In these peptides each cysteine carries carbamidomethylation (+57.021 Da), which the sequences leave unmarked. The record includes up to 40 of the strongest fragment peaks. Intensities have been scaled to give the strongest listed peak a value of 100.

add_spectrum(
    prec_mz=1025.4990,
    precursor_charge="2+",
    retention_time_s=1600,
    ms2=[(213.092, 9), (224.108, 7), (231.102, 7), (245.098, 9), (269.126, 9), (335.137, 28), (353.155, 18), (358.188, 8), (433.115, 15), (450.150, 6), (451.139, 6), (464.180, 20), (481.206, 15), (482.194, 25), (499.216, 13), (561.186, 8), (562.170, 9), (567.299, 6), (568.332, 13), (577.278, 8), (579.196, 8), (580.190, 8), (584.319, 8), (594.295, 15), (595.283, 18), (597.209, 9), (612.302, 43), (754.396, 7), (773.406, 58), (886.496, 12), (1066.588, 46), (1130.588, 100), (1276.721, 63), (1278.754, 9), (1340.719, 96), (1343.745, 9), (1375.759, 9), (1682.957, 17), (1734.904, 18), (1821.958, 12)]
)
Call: QSAT(ph)EIPLPM(ox)LPLADTEK (65%); alternatively QS(ph)ATEIPLPM(ox)LPLADTEK (25%)
Protein match: Septin-1 (Septin1, P42209)
Location: 313-330
Taxon: Mus musculus
Precursor neutral mass: 2048.983 Da
Peak assignments (top candidate): {"y7": 773.406, "y8": 886.496, "y10": 1130.588, "y12": 1340.719, "y12-CH4SO": 1276.721, "b3-H2O": 269.126, "b5-H3PO4": 499.216, "b6-H3PO4": 612.302}

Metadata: Source species: Mus musculus. Sample conditions: strain: D10.G4.1 T cell line; material: CD4+ T cells; time: 10 min; medium: RPMI 1640 with 10% fetal bovine serum and IL-2; extract: Fe-NTA phosphopeptide enrichment of tryptic digest. Proteolytic enzyme: trypsin. MS instrument: Q Exactive HF.